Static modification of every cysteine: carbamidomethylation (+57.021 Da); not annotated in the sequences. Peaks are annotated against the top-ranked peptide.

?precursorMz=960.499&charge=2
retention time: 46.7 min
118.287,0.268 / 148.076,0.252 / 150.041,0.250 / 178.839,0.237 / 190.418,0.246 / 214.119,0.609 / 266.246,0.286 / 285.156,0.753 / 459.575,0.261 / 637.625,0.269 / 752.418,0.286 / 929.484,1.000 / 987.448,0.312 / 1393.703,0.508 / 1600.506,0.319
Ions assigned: 929.484: y8, 1393.703: y12, 214.119: b2, 285.156: b3
Top hit: VNALEYSTIPNLEETVK
Estimated confidence: 90%
Alternative assignments: none
Mods: none; Formula: C85H138N20O30; Calculated mass: 1918.9888 Da; Explained intensity: 49%; Neutral mass: 1918.983 Da

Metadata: Proteins were subjected to digestion with trypsin. Acquisition details: instrument Q Exactive HF, fragmentation HCD.